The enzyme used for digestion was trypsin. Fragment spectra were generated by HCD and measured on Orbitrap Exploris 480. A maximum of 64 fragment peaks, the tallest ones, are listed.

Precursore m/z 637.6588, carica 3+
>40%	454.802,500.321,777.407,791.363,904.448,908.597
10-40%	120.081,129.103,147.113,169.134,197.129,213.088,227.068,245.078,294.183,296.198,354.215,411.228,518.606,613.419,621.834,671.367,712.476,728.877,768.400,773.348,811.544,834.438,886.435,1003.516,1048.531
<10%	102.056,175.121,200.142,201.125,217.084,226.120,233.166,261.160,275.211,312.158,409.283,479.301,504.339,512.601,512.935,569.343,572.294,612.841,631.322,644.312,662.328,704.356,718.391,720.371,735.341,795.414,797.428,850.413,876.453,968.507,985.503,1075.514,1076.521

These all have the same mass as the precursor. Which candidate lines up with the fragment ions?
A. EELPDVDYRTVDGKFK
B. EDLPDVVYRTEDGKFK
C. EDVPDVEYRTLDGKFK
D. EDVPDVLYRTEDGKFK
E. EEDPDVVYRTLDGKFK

Select B (EDLPDVVYRTEDGKFK). Count of matched b and y ions: 3 for A, 9 for B, 4 for C, 5 for D and 3 for E.

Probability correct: 99%
Assigned peaks:
mz,ion
777.407,y13^2+
129.103,y1-18
245.078,b2
518.606,y13^3+
728.877,y12^2+
671.367,y11^2+
120.081,imm(F)
621.834,y10^2+
411.228,internal-PDVV
227.068,b2-18
147.113,y1
294.183,y2
768.400,y13-18^2+
102.056,a1
312.158,internal-PDV
572.294,y9^2+
479.301,y4
217.084,a2
720.371,y12-17^2+
Probably co-isolated: EGKFAEEIVPVVIPQKK, 3+, precursor 637.71. Ions: y2 275.211, y4 500.321, y6 712.476, b7 791.363, y7 811.544, b8 904.448, y8 908.597, b9 1003.516